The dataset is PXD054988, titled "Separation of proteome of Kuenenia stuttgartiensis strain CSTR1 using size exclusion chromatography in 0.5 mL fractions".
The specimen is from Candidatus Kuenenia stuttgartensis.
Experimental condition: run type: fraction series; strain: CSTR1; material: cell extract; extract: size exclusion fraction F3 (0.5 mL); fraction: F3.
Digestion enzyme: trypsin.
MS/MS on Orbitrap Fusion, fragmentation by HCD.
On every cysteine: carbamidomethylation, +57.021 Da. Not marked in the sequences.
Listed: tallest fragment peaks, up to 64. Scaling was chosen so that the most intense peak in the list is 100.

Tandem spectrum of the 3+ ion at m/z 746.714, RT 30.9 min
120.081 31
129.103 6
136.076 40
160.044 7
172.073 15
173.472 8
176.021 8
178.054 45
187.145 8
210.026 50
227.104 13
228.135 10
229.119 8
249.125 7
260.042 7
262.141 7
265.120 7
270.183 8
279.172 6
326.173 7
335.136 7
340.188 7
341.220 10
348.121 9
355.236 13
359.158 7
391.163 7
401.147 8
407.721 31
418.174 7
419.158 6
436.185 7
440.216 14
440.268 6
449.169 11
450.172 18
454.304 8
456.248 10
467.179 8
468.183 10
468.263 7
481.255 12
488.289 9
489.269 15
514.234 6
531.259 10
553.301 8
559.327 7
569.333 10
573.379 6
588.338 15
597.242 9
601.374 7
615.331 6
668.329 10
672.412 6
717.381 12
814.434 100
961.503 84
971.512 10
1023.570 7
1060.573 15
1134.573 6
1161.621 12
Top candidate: GNYTLGLTEQTVFPEVNIDK 99%
Mods: none
Molecular formula: C100H156N24O34
Matched intensity: 59%
Backbone bonds with an ion: 11 of 19
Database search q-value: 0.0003
Neutral mass: 2237.120 Da
Order not shown by the fragments: G1-N2, L5-Q10, N17-I18, D19-K20
Explained peaks:
120.081 31 F immonium
129.103 6 y1-H2O
136.076 40 Y immonium
160.044 7 ?
172.073 15 b2
173.472 8 ?
176.021 8 ?
178.054 45 ?
187.145 8 ?
210.026 50 ?
227.104 13 internal-PE
228.135 10 internal-NI
229.119 8 internal-EV
249.125 7 ?
260.042 7 ?
262.141 7 y2
265.120 7 internal-YT
270.183 8 ?
279.172 6 ?
326.173 7 internal-PEV
335.136 7 b3
340.188 7 ?
341.220 10 ?
348.121 9 ?
355.236 13 ?
359.158 7 internal-TEQ
391.163 7 ?
401.147 8 ?
407.721 31 y7(2+)
418.174 7 b4-H2O
419.158 6 b4-NH3
436.185 7 b4
440.216 14 internal-PEVN
440.268 6 ?
449.169 11 ?
450.172 18 ?
454.304 8 ?
456.248 10 internal-EVNI
467.179 8 ?
468.183 10 ?
468.263 7 ?
481.255 12 y8(2+)
488.289 9 ?
489.269 15 y4
514.234 6 ?
531.259 10 b5-H2O
553.301 8 internal-PEVNI
559.327 7 ?
569.333 10 ?
573.379 6 ?
588.338 15 y5
597.242 9 ?
601.374 7 ?
615.331 6 ?
668.329 10 internal-PEVNID
672.412 6 ?
717.381 12 y6
814.434 100 y7
961.503 84 y8
971.512 10 ?
1023.570 7 ?
1060.573 15 y9
1134.573 6 ?
1161.621 12 y10